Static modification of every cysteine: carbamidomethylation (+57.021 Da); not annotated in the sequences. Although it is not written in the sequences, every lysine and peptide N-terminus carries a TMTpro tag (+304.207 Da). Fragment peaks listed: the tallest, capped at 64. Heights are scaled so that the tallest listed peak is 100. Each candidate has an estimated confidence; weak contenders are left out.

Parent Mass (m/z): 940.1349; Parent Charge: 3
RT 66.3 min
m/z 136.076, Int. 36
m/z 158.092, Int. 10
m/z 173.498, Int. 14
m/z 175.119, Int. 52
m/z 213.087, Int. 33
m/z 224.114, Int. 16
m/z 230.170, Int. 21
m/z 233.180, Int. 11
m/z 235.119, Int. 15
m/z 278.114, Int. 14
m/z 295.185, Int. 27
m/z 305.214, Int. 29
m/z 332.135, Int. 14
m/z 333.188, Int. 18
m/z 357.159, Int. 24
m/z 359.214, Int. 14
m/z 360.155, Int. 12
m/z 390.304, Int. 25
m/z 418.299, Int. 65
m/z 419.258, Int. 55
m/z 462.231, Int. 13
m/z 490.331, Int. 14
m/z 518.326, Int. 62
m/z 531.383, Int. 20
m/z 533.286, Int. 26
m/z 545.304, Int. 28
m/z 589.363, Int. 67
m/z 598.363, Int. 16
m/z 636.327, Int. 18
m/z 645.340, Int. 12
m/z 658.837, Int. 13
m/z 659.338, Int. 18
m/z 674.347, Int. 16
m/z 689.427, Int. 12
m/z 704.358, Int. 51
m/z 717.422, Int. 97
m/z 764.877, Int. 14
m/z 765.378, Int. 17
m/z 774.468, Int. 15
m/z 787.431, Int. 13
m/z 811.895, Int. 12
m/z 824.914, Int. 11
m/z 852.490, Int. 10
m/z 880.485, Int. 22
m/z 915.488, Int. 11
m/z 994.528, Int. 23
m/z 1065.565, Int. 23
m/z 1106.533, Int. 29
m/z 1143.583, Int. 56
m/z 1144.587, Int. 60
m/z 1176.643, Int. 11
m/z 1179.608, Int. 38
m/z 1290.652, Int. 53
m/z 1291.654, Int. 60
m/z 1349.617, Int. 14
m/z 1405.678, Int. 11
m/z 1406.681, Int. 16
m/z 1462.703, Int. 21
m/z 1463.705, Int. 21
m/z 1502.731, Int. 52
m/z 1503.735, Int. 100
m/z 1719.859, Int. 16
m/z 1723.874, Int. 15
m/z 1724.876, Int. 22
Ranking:
- NVAQYNANHPDFPMQIEQLER (0.99)
Modified residues: only the fixed ones
Molecular formula: C117[13C]7H189N33[15N]2O38S
Calculated monoisotopic mass: 2817.3829 Da
Cleavages seen: 17 of 20
Order not fixed by the main ion series: P13-M14, Q18-E20
Marked peaks: 136.08 = imm(Y) | 158.09 = y1-NH3 | 175.12 = y1 | 213.09 = internal PD | 235.12 = internal HP | 278.11 = internal YN | 305.21 = intact tag | 357.16 = internal PMQ | 360.16 = internal PDF | 419.26 = b1 | 490.33 = a2 | 518.33 = b2 | 545.30 = y4 | 589.36 = b3 | 658.84 = b9 2+ | 659.34 = b9 2+ isotope | 674.35 = y5 | 689.43 = a4 | 717.42 = b4 | 764.88 = b11 2+ | 765.38 = b11 2+ isotope | 787.43 = y6 | 852.49 = a5 | 880.49 = b5 | 915.49 = y7 | 994.53 = b6 | 1065.57 = b7 | 1143.58 = y9 | 1144.59 = y9 isotope | 1179.61 = b8 | 1290.65 = y10 | 1291.65 = y10 isotope | 1405.68 = y11 | 1406.68 = y11 isotope | 1502.73 = y12
Probable co-eluting peptide: ILGADTSVDLEETGR [z=2] - 333.19 = y3 | 462.23 = y4 | 531.38 = b2 | 704.36 = y6 | 774.47 = b5 | 1106.53 = y10 | 1176.64 = b9 | 1349.62 = y13 | 1462.70 = y14

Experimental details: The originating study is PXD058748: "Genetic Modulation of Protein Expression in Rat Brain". Origin (species): Rattus norvegicus. Sample details: material: whole brain. Protein digestion was performed with trypsin. Mass spectrometer Orbitrap Fusion, fragmentation HCD.